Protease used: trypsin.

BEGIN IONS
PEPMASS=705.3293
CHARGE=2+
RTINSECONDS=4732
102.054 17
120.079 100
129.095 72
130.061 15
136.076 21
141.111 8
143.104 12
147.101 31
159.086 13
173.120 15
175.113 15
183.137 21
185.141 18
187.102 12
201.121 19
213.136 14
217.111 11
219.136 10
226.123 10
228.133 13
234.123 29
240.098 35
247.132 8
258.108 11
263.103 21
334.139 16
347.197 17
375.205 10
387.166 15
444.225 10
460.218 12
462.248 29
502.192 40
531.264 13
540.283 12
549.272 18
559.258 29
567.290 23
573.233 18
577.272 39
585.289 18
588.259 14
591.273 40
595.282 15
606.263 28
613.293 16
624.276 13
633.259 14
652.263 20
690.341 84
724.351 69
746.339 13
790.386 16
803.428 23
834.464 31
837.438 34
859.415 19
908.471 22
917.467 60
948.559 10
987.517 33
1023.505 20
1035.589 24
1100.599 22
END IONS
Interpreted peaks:
462.248: y4+
577.272: y5+
724.351: y6+
837.438: y7+
908.471: y8+
1023.505: y9+
240.098: b2+
387.166: b3+
502.192: b4+
573.233: b5+
334.139: int. FDA
120.079: imm(F)
First choice: (pyro)-QQFDAIFDSLDK (confidence 0.90)
Modifications: cyclisation to pyroglutamate on the N-terminus
Molecular formula: C64H92N14O22
Calculated mass: 1408.6511 Da
Explained intensity: 29%
Bonds covered: 7 of 11
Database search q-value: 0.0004
Precursor neutral mass: 1408.644 Da
Residues the ladder does not order: Q1-Q2, S9-K12
Likely also present: IKPGM(ox)TLTEIVNIVEDATR [z=3] - y5+ 591.273, y6+ 690.341, y7+ 803.428, y8+ 917.467, b9+ 987.517, b10+ 1100.599